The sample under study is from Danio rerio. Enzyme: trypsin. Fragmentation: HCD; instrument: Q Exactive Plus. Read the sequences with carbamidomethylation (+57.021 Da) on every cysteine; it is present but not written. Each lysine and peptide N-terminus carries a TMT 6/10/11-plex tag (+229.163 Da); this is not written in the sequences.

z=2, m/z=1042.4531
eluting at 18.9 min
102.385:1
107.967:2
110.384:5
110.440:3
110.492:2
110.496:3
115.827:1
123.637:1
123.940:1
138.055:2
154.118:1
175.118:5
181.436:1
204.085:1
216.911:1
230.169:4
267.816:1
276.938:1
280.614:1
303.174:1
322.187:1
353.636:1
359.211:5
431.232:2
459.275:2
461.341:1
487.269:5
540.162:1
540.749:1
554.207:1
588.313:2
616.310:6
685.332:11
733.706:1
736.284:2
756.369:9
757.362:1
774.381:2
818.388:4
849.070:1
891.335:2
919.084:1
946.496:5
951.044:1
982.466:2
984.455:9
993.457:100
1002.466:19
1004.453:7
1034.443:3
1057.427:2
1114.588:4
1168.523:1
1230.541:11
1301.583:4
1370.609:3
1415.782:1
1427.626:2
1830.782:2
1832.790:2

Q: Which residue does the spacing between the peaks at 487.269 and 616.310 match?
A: Observed 129.041, residue mass 129.043, matched to glutamate (E).

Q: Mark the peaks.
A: 993.457 p-H3PO4^2; 685.332 b5-H3PO4; 1230.541 y10; 756.369 b6-H3PO4; 1004.453 y8; 616.310 b4; 175.118 y1; 359.211 b1; 487.269 b3; 230.169 whole tag; 1301.583 y11; 818.388 y6; 1370.609 y12-H3PO4; 459.275 a3; 982.466 b8-H3PO4; 588.313 a4; 1427.626 b12-H3PO4; 431.232 y3; 1168.523 b10-H3PO4; 303.174 y2

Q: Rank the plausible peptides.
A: EGAES(+79.97)APEGEMQQQQR, 0.99

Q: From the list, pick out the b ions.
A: b1, b3 and b4.

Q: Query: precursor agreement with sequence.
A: The computed m/z is 1042.4513; the error is therefore +1.7 ppm.